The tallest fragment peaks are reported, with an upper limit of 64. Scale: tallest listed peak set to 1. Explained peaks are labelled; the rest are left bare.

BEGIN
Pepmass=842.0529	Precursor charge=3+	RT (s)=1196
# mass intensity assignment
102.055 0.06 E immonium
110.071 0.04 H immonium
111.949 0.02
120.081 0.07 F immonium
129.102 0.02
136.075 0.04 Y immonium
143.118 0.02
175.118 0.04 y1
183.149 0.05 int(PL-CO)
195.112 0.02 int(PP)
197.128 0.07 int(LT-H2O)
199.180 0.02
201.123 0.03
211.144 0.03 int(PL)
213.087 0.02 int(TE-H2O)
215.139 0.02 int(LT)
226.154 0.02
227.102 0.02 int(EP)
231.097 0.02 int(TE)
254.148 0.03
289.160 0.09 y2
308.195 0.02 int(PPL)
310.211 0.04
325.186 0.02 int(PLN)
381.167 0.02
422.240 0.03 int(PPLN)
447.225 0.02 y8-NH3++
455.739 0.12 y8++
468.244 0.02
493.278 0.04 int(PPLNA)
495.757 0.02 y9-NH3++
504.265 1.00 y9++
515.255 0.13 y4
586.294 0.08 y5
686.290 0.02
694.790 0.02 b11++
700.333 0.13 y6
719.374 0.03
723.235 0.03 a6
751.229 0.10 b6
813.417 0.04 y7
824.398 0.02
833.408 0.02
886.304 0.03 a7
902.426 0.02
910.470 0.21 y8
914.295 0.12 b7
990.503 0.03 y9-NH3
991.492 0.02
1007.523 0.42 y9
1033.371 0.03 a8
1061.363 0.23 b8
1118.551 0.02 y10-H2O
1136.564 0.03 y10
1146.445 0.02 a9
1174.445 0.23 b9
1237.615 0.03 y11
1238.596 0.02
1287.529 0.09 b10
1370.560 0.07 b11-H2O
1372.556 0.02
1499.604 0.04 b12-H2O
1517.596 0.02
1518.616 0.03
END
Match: C[Pyro-carbamidomethyl]EPEDHYFLLTEPPLNAPENR (65%)

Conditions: Species listed for the study: Dictyostelium discoideum and Salmonella enterica subsp. enterica serovar Typhimurium str. 14028S. The sample: fraction: gel slice 6. Digest: trypsin. Fragmentation: HCD; instrument: Q Exactive.